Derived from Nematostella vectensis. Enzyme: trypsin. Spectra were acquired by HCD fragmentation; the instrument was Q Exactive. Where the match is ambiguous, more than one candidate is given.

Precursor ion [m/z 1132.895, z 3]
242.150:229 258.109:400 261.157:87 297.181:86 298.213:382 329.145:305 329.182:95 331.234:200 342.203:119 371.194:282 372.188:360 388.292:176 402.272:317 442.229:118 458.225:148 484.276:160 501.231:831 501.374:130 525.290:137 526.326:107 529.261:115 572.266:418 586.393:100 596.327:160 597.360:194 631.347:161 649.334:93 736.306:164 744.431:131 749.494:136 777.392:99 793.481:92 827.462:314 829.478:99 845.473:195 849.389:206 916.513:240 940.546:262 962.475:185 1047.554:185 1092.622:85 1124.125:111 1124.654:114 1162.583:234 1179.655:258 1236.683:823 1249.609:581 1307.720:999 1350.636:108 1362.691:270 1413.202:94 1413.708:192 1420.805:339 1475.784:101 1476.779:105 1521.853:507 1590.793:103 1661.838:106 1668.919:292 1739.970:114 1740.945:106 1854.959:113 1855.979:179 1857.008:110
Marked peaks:
258.109  internal AAD
298.213  internal LAI
329.145  internal QEA
331.234  y3
342.203  internal DLL
371.194  internal LQE
372.188  b3
402.272  y4
442.229  internal LQEA
501.231  b4
572.266  b5
586.393  y6
649.334  internal PLFYQ
829.478  y8
916.513  y9
1047.554  y10
1162.583  y11
1249.609  y12
1362.691  y13
1413.202  y27^2+
1413.708  y27^2+ M+1
1475.784  y14
1476.779  y14 M+1
1590.793  y15
1661.838  y16
Assignment: (carb)-SLQEAPLFYQGATQSAADLLSDMSNEALAIAK
How sure: possible